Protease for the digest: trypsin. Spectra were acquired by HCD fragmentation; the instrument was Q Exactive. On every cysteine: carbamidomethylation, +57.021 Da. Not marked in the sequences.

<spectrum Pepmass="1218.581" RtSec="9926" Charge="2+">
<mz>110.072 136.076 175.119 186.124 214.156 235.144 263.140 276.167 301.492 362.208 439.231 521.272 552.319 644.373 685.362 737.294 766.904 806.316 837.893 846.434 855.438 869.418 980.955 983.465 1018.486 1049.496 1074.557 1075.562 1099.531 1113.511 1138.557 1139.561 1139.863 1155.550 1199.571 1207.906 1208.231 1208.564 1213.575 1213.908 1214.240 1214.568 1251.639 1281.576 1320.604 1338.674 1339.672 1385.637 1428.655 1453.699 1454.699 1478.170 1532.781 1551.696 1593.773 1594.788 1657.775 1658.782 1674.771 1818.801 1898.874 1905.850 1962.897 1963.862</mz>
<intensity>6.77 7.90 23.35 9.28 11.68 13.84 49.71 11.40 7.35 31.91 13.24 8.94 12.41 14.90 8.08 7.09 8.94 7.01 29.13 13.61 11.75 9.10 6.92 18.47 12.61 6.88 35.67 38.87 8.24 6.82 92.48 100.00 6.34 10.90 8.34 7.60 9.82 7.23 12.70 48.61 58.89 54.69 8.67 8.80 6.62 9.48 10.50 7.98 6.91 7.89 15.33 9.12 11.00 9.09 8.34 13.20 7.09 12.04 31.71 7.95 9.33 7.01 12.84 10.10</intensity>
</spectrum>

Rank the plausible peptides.
VYVIGSCGFDSIPADM(ox)GVLYTR
Match confidence: near certain

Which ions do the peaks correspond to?
136.076 (imm Y), 175.119 (y1), 235.144 (a2), 263.140 (b2), 276.167 (y2), 362.208 (b3), 439.231 (y3), 552.319 (y4), 855.438 (y7), 983.465 (b9), 1074.557 (y10-CH4SO), 1075.562 (y10-CH4SO M+1), 1138.557 (y10), 1139.561 (y10 M+1), 1251.639 (y11), 1338.674 (y12), 1339.672 (y12 M+1), 1453.699 (y13)